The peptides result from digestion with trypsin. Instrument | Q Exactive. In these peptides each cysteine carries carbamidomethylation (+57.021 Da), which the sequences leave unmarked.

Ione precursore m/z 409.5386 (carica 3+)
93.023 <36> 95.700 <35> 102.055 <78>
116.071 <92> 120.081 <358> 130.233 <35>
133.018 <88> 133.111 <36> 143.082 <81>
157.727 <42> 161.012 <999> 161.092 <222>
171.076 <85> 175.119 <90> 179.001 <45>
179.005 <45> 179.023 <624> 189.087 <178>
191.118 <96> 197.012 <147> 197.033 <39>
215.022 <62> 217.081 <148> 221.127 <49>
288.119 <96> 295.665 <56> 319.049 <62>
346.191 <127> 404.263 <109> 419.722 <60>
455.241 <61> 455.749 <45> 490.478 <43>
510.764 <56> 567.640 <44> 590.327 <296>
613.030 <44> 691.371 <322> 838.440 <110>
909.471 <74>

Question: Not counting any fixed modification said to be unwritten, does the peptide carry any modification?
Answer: No.

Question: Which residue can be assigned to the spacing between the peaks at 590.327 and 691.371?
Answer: Difference 101.044, in line with threonine (T) (residue mass 101.048).

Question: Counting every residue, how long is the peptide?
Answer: Length: 11 residues.

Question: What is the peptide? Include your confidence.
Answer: TSEAFTGETKR
Match probability: 0.99
Lower-ranked matches: none close

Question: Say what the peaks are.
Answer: 175.119 is y1, 404.263 is y3, 590.327 is y5, 295.665 is y5^2, 691.371 is y6, 346.191 is y6^2, 838.440 is y7, 419.722 is y7^2, 909.471 is y8, 455.241 is y8^2, 189.087 is b2, 510.764 is y9-18^2, 171.076 is b2-18, 161.092 is a2, 217.081 is internal SE, 288.119 is internal SEA, 102.055 is imm E, 120.081 is imm F

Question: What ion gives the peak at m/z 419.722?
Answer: m/z: 419.722 | Ion: y7^2 | Description: the last 7 residues (FTGETKR), charge 2+

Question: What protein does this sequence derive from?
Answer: Uncharacterized protein (ECC02_001650, A0A7J6YER1, Trypanosoma cruzi), residues 192 to 202 (shared; other genes: 1).

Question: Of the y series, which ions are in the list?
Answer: y1, y3, y5, y6, y7 and y8.